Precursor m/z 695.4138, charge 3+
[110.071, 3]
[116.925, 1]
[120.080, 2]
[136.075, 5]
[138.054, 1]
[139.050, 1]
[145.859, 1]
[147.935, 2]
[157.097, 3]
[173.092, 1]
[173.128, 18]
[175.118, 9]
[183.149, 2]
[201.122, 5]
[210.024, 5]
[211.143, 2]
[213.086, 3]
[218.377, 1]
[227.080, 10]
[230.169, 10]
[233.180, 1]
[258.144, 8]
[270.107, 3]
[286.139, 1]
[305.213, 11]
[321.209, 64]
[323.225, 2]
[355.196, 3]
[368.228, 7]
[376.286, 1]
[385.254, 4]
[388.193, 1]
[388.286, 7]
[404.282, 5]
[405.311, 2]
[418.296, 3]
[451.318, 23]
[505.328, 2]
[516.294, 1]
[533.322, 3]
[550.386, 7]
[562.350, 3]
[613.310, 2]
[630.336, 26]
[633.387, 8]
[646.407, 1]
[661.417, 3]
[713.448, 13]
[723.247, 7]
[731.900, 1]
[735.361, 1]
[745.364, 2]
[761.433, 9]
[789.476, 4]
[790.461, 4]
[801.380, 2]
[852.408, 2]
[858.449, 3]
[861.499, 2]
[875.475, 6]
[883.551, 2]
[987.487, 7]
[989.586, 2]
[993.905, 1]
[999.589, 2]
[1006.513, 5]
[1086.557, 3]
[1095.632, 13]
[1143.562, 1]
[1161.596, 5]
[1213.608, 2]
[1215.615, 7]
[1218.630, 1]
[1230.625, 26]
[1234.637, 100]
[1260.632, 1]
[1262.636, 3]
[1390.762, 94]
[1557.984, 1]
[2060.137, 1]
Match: TVGVEAK[+304.2071]PDGIYVK[+304.2071]
Posterior probability: 0.90
Mods: a TMTpro tag on K7 and a TMTpro tag on K14 | Molecular formula: C83[13C]14H160N18[15N]4O27 | Calculated mass: 2083.2174 Da | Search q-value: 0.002
Explained peaks:
imm(Y) 136.075
a2 173.128
b2 201.122
b3 258.144
whole tag 305.213
y1 451.318
y2 550.386
y3 713.448
y5 883.551
b7 989.586
y7 1095.632

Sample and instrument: The peptides result from digestion with trypsin. The mass spectrometer used for acquisition was Orbitrap Exploris 480. Note that fragments of known charge are reported as if singly charged.